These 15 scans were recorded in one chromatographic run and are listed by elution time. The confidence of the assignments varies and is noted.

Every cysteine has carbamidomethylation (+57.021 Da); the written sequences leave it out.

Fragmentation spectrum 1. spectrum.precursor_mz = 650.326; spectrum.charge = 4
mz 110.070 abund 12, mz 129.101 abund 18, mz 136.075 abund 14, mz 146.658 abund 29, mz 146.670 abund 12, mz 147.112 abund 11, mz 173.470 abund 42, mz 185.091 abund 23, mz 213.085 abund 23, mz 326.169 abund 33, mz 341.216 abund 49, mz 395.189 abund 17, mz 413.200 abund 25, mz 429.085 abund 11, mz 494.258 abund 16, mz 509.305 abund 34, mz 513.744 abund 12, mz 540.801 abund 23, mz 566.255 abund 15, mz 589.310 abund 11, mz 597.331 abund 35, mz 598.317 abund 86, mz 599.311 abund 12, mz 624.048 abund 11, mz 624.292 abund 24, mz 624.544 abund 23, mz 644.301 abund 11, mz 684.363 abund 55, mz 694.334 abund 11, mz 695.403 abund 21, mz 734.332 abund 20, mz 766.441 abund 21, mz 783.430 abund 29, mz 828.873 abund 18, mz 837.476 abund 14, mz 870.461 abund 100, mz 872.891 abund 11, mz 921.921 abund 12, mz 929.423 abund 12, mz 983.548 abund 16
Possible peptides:
#1 KVNKDEVGSGGGGGGSSGGSSAASVPAPPK (uncertain)
Assignments: y1-H2O 129.101, y1 147.112, y3 341.216, y5 509.305, y7 695.403, y8 766.441, b20-H2O++ 828.873, y9 837.476, b8 870.461, b21-NH3++ 872.891

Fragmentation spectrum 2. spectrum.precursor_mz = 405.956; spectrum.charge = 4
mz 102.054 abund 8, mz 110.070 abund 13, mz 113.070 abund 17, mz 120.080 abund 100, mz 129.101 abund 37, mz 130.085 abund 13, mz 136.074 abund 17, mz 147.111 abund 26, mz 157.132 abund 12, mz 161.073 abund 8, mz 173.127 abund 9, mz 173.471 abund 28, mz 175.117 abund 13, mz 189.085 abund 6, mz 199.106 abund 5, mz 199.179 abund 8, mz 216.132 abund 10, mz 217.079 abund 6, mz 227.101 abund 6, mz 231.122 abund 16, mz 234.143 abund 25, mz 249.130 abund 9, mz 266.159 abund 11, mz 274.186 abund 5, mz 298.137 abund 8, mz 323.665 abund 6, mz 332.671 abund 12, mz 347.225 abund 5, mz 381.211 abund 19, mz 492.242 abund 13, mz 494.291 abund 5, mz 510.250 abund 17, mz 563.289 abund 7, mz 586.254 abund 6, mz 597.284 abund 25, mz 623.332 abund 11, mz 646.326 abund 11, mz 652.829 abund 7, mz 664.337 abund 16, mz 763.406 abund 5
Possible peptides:
#1 KHPEATVNFSEFSK (secure)
Assignments: imm E 102.054, imm H 110.070, imm F 120.080, y1-H2O 129.101, y1-NH3 130.085, y1 147.111, internal SE-CO 189.085, internal PE-CO 199.106, y2-H2O 216.132, internal SE 217.079, internal PE 227.101, y2 234.143, b2-NH3 249.130, b2 266.159, internal PEA 298.137, b6-H2O++ 323.665, b6++ 332.671, y3 381.211, y4-H2O 492.242, y4 510.250, b5 563.289, y5 597.284, b6-H2O 646.326, b6 664.337, b7 763.406

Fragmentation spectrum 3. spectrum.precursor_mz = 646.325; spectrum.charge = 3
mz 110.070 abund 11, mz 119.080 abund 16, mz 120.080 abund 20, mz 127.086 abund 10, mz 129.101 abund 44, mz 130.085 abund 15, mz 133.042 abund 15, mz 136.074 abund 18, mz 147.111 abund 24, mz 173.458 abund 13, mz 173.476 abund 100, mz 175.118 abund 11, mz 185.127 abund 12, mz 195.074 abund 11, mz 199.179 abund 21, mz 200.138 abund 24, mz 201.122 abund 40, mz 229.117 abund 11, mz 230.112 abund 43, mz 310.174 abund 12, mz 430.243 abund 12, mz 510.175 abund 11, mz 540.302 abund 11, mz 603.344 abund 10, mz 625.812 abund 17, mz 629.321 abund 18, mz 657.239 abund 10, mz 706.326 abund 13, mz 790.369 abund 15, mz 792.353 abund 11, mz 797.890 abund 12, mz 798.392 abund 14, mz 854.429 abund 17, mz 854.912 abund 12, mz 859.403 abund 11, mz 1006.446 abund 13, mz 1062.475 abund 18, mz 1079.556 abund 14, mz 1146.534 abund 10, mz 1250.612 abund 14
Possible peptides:
#1 TQIALCPNNHEVHIYK (probable)
Assignments: imm H 110.070, y1-H2O 129.101, y1-NH3 130.085, imm C(cam) 133.042, imm Y 136.074, y1 147.111, b2 230.112, y2 310.174, y10++ 625.812, y13++ 797.890, y13++ M+1 798.392, y14++ 854.429, y10 1250.612

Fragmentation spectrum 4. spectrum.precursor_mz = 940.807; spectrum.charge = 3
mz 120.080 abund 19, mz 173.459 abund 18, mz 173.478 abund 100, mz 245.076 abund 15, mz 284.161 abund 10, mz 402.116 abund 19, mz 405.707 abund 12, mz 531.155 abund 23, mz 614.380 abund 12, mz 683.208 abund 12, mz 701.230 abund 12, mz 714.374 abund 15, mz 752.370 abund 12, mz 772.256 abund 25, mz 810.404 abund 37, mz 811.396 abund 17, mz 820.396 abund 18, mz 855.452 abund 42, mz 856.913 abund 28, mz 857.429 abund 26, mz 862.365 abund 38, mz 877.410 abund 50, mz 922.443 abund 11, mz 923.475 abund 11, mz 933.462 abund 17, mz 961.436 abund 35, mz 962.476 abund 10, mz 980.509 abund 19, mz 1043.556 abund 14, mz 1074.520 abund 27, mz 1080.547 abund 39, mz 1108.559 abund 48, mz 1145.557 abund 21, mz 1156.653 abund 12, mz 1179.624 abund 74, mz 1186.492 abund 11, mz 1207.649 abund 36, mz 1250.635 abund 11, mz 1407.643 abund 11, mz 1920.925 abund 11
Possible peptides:
#1 ERVPEAQLGQPSDYGLFLSDEDVKK (uncertain)
Assignments: imm F 120.080, b7++ 405.707, b7 810.404, y7 820.396, y15++ 856.913, b8 923.475, b9 980.509, y9 1080.547, b10 1108.559

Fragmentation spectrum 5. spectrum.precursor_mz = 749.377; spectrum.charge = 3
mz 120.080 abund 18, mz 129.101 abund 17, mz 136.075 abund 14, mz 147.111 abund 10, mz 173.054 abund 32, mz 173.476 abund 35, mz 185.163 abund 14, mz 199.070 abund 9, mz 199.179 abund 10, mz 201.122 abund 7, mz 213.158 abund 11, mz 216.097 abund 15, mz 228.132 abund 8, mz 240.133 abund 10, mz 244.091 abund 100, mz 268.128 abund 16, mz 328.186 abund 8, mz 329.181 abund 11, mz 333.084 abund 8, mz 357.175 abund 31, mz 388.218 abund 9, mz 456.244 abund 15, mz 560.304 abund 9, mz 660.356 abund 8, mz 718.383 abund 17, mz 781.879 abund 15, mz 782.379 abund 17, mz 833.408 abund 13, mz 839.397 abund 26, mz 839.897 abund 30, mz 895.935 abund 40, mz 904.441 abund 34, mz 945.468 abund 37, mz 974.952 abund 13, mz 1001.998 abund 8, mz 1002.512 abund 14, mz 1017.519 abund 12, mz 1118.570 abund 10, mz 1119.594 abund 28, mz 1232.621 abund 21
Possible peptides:
#1 DGAIVIDCGINTIADSSRPSGK (secure)
Assignments: y1-H2O 129.101, y1 147.111, b2 173.054, internal IV-CO 185.163, internal IV 213.158, a3 216.097, internal IN 228.132, b3 244.091, internal VID 328.186, a4 329.181, internal DCG 333.084, b4 357.175, y4 388.218, b5 456.244, y7 718.383, y15++ 781.879, y15++ M+1 782.379, y8 833.408, y16++ 839.397, y16++ M+1 839.897, y17++ 895.935, y9 904.441, y18++ 945.468, y19++ 1001.998, y10 1017.519, y11 1118.570, y12 1232.621

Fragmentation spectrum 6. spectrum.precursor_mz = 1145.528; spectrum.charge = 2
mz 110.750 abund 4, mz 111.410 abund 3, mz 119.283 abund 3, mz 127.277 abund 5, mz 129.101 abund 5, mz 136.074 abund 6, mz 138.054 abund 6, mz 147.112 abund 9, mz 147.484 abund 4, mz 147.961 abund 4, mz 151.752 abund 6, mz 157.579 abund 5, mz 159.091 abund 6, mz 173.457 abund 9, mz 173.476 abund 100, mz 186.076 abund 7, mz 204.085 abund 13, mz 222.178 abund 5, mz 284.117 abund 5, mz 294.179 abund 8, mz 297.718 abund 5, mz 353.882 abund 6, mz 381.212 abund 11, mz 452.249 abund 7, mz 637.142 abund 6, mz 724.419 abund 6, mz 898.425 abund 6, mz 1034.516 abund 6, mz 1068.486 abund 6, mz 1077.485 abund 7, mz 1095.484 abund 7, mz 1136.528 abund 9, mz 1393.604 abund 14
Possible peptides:
#1 EAYNLVRDDTTDVCWASFK (probable)
Assignments: y1-H2O 129.101, imm Y 136.074, y1 147.112, imm W 159.091, y2 294.179, y3 381.212, y4 452.249, y15-NH3++ 898.425, y9-H2O 1095.484, parent-H2O++ 1136.528, b12 1393.604

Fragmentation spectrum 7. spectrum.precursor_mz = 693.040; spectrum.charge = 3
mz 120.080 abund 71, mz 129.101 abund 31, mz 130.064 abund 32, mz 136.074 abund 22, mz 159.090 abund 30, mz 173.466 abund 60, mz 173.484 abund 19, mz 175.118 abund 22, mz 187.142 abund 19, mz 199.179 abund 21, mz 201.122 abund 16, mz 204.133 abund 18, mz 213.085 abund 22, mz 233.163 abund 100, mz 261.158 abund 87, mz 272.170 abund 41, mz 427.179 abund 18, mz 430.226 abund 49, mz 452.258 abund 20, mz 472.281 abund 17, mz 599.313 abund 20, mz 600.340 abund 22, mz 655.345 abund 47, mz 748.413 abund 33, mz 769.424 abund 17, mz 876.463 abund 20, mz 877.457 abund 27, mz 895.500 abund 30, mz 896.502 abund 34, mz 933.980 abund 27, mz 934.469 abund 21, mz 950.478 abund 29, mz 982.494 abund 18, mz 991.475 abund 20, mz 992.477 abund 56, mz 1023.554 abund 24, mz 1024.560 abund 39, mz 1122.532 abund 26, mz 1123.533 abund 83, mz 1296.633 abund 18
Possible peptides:
#1 IPDVDIKGPELDIELPEGK (probable)
Assignments: y1-H2O 129.101, y2 204.133, y4 430.226, y14++ 769.424, y16++ 876.463, y17++ 933.980

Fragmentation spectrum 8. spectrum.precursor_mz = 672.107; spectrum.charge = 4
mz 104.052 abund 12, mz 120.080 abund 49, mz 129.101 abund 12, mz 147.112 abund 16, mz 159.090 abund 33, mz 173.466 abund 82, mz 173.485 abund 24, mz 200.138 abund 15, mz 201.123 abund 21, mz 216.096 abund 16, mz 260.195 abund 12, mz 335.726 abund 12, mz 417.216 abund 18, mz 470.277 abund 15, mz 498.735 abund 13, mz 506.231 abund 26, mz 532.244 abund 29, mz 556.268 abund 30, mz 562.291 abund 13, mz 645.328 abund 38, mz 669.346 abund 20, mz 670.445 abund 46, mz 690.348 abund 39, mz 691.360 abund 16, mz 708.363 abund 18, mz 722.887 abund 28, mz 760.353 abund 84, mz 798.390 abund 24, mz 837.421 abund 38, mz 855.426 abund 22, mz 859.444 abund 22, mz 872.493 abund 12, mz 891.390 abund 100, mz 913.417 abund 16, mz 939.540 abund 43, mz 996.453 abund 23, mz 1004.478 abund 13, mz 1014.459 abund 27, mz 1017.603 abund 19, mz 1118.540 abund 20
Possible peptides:
#1 EVTHIQFISWPDHGVPGDPSLLLK (probable)
Assignments: imm F 120.080, y1-H2O 129.101, y1 147.112, imm W 159.090, a2 201.123, y2 260.195, y6++ 335.726, y9++ 470.277, internal PDHGV 506.231, b5-H2O 562.291, y6 670.445, b6-H2O 690.348, b6 708.363, y14++ 722.887, b7-H2O 837.421, b7 855.426, y16++ 859.444, y9 939.540

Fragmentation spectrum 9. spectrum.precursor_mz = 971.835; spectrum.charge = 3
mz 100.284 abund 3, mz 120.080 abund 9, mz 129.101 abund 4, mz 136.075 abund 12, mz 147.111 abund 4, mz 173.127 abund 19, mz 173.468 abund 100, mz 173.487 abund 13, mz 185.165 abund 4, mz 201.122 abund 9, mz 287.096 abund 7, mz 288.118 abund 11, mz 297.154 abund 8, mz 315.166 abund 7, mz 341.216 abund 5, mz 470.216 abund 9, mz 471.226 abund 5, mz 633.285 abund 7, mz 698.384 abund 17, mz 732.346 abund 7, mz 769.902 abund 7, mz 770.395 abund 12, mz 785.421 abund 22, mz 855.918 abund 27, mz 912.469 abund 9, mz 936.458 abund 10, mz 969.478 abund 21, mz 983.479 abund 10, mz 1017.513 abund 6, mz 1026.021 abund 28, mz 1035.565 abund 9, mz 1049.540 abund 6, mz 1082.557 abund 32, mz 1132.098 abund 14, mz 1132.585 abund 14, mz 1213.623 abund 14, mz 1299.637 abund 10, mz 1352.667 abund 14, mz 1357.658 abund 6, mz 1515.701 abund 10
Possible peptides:
#1 SITDAYVLLNLGDSVTTDHISPAGNIAR (probable)
Assignments: imm Y 136.075, a2 173.127, b2 201.122, internal TDA 288.118, internal LLN 341.216, b5-H2O 470.216, b6-H2O 633.285, y7 698.384, b7-H2O 732.346, y15++ 769.902, y8 785.421, y17++ 855.918, y18++ 912.469, y19++ 969.478, y20-NH3++ 1017.513, y20++ 1026.021, y10 1035.565, y21++ 1082.557, y22++ 1132.098, y11-H2O 1132.585, y23++ 1213.623, y13 1352.667

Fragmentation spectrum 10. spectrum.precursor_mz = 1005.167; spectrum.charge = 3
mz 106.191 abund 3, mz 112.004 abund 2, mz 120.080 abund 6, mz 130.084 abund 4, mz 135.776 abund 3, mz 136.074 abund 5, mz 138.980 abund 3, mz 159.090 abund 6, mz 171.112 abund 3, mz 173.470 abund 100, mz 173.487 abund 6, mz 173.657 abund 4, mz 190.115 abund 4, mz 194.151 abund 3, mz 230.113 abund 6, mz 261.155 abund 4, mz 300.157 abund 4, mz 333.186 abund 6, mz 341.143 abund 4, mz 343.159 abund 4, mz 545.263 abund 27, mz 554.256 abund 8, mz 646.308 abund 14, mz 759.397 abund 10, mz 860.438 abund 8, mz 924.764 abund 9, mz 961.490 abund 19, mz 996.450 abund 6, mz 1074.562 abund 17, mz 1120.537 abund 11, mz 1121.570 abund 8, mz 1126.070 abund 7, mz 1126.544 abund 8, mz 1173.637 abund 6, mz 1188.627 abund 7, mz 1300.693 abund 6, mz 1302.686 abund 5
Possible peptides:
#1 SNPENNVGLITLANNCEVLTTLTPDTGR (probable)
Assignments: y3 333.186, internal NPE 341.143, y5 545.263, internal PENNV 554.256, y6 646.308, y7 759.397, y8 860.438, y9 961.490, y10 1074.562, b11-H2O 1121.570, y11 1173.637, y12 1302.686

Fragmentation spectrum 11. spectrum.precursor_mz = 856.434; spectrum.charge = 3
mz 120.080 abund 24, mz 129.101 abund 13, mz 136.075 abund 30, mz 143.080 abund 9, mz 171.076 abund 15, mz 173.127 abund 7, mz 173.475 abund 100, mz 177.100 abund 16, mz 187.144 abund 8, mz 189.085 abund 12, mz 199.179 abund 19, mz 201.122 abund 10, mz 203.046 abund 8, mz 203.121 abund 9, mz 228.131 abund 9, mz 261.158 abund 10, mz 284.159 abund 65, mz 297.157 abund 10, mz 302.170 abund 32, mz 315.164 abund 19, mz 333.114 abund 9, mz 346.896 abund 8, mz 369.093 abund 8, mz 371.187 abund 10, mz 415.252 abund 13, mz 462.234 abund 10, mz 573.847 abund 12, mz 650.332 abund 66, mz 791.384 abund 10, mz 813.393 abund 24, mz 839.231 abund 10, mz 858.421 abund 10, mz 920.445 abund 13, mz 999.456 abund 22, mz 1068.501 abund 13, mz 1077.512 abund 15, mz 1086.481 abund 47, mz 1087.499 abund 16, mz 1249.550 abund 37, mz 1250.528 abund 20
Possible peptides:
#1 STLINSLFLTDLYSGEYPGPSHR (probable)
Assignments: imm F 120.080, imm Y 136.075, b2-H2O 171.076, internal SL-CO 173.127, b2 189.085, internal SL 201.122, internal IN 228.131, internal LF 261.158, b3-H2O 284.159, b3 302.170, internal INS 315.164, b4 415.252, internal NSLF 462.234, y6 650.332, y7 813.393, y9 999.456, y19-NH3++ 1068.501, y10 1086.481, y11 1249.550

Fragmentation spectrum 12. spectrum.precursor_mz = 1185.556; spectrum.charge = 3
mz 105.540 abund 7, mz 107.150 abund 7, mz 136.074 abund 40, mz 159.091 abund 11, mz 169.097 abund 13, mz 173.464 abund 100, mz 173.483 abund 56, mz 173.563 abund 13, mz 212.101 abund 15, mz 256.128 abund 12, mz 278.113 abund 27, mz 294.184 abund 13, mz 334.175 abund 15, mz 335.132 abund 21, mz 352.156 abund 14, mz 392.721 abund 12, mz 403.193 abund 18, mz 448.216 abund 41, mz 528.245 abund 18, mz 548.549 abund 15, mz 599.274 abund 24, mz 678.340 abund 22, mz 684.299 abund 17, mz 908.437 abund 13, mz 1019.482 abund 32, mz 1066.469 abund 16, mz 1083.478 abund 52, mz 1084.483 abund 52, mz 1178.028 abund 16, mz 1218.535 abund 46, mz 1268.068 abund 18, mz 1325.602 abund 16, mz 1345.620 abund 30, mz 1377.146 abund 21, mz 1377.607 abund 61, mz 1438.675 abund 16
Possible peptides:
#1 IGYNPASVAFVPISGWHGDNM(+15.99)LEPSTNM(+15.99)GWFK (probable)
Assignments: imm Y 136.074, imm W 159.091, internal PAS 256.128, y2 294.184, b3 334.175, internal GYN 335.132, b4 448.216, b5-NH3 528.245, b6-NH3 599.274, y9-CH4SO 1019.482, y9-NH3 1066.469, y9 1083.478, y9 M+1 1084.483, y21++ 1218.535, y22++ 1268.068, y11 1325.602, y24++ 1377.146

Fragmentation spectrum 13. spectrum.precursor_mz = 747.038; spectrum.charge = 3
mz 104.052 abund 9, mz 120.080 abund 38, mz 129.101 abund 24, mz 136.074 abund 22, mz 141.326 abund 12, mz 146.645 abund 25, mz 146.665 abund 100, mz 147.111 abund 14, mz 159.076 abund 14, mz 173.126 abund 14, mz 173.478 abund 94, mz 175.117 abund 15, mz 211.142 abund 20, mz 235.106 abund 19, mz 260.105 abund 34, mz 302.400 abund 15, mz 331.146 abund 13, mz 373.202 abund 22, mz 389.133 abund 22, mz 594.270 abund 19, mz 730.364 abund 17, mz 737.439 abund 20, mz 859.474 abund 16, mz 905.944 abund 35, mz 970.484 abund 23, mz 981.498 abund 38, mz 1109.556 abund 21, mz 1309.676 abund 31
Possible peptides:
#1 ADLEMQIESLQDELAFMKK (probable)
Assignments: imm M 104.052, imm F 120.080, y1-H2O 129.101, y1 147.111, a2 159.076, y6 737.439, y15++ 905.944, y16++ 970.484, y8 981.498, y9 1109.556, y11 1309.676

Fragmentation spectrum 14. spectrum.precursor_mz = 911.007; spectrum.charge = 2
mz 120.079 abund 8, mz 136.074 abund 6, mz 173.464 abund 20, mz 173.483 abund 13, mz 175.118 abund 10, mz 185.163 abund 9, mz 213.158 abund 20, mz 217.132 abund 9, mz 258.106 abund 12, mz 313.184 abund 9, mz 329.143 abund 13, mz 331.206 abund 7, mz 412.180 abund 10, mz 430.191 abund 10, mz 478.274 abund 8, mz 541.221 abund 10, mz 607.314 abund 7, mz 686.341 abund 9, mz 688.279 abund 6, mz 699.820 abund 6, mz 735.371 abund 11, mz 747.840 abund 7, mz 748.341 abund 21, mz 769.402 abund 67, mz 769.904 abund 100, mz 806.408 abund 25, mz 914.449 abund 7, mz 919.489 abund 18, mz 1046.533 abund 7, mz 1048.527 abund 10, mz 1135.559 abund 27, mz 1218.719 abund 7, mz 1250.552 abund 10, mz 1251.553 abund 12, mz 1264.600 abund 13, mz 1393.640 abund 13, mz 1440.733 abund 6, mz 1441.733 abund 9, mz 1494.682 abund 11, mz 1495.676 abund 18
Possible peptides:
#1 LGIPPEEVLELLQNEK (uncertain)
Assignments: y13++ 769.402, y13++ M+1 769.904, y12 1440.733, y12 M+1 1441.733

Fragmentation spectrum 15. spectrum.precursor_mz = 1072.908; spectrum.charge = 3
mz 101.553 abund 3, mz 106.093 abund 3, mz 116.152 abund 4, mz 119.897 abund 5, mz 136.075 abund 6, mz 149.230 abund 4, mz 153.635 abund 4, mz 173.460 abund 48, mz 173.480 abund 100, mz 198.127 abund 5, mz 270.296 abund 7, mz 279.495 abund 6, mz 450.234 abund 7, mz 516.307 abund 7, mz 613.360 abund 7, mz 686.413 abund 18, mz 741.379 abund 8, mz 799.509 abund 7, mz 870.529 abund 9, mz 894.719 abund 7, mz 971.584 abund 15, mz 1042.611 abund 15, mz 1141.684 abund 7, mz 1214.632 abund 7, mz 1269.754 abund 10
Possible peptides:
#1 SGDAPITVNQLGTAYVSATTGAVATALGLNALAK (probable)
Assignments: imm Y 136.075, y5 516.307, y7 686.413, b8 741.379, y8 799.509, y9 870.529, y10 971.584, y11 1042.611, y12 1141.684, y14 1269.754

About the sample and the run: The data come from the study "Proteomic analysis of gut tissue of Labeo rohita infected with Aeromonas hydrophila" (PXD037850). The sample originates from Labeo rohita. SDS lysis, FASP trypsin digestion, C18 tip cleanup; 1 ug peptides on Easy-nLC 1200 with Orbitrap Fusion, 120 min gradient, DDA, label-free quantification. Sample details: material: intestine tissue; treatment: vehicle (PBS injection); time: 48 hours post infection. Digestion was done with trypsin. Precursors were fragmented using HCD; instrument: Orbitrap Fusion.